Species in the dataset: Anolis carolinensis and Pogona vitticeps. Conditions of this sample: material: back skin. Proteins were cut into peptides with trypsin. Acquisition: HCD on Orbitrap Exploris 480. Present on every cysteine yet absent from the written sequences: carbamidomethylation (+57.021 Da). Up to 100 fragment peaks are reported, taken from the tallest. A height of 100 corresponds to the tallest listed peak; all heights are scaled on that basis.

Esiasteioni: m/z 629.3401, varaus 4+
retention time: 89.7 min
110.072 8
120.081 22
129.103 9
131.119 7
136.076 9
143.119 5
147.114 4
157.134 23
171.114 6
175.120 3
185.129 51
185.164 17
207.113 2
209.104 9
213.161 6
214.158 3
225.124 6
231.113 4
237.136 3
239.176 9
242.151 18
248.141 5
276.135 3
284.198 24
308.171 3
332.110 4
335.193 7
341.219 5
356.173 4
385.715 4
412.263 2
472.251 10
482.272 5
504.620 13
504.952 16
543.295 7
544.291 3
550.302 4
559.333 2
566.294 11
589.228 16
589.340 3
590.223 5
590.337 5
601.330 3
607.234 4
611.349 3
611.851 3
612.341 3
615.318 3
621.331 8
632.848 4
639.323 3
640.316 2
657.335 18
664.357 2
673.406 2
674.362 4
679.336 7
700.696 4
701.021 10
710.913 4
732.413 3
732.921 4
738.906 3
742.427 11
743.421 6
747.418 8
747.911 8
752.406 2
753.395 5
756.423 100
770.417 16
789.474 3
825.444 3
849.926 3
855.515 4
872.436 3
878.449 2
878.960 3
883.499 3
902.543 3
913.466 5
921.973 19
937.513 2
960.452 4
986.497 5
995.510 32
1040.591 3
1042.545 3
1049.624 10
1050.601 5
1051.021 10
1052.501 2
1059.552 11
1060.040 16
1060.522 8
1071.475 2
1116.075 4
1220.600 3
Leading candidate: IAVIQFSEDPRVEFLLNAHSTK
Match confidence: very strong
Next best: nothing close
Chemical formula: C114H180N30O34 | Precursor error: +1.4 ppm | Explained intensity: 69% | Protein match: Collagen alpha-3(VI) chain isoform X2 (COL6A3, A0A6J0UD58) | Location: 1276-1297 | Taxon: Pogona vitticeps | Residues whose order the peaks leave open: I1-A2, E8-D9, P10-F14, S20-T21
Ion assignments:
mz,ion
110.072,H immonium
120.081,F immonium
129.103,y1-H2O
143.119,int(AV-CO)
147.114,y1
157.134,a2
171.114,int(AV)
185.129,b2
185.164,int(VI-CO)
209.104,int(AH)
213.161,int(VI)
214.158,int(IQ-CO)
242.151,int(IQ)
248.141,int(QF-CO)
276.135,int(QF)
284.198,b3
332.110,int(SED)
335.193,y3
341.219,int(VIQ)
385.715,y7²⁺
472.251,y4
482.272,int(PRVE)
504.620,y13³⁺
504.952,y13³⁺ 13C
543.295,y5
621.331,y11-NH3²⁺
639.323,y6-H2O
640.316,y6-NH3
657.335,y6
742.427,b7-NH3
747.418,y13-H2O²⁺
747.911,y13-NH3²⁺
752.406,y7-H2O
753.395,y7-NH3
756.423,y13²⁺
770.417,y7
878.449,y15²⁺
883.499,y8
913.466,y16-NH3²⁺
921.973,y16²⁺
986.497,b9-NH3
995.510,y17²⁺
1051.021,y18-NH3²⁺
1059.552,y18²⁺
1116.075,y19²⁺